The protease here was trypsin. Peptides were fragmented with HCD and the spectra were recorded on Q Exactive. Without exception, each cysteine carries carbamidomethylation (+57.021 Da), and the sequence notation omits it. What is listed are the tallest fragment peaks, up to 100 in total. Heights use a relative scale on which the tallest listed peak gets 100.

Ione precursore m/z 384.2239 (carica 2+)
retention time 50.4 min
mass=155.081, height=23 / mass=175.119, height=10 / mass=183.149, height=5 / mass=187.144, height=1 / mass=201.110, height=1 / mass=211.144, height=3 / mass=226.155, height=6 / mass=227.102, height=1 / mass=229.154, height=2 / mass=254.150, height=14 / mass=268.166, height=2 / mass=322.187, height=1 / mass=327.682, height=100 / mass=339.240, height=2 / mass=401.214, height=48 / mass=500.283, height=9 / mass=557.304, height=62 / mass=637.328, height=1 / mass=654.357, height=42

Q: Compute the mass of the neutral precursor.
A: That works out to 766.433 Da: (m/z − 1.00728) × 2.

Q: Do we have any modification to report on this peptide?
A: None.

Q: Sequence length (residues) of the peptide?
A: Peptide length = 7 residues.

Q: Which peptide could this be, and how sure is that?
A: {"IPGVPER": 0.99}

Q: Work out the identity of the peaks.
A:
175.119  y1+
401.214  y3+
500.283  y4+
557.304  y5+
654.357  y6+
327.682  y6++
211.144  b2+
268.166  b3+
637.328  y6-NH3+
183.149  a2+
155.081  int. PG
227.102  int. PE
254.150  int. PGV

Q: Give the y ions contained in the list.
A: y1, y3, y4, y5 and y6.

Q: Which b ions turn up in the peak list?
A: b2 and b3.

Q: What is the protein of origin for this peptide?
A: DNA-directed RNA polymerase subunit beta (rpoB, O67762), residues 938 to 944.

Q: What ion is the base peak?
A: m/z 327.682, ion y6++, the last 6 residues (PGVPER), charge 2+.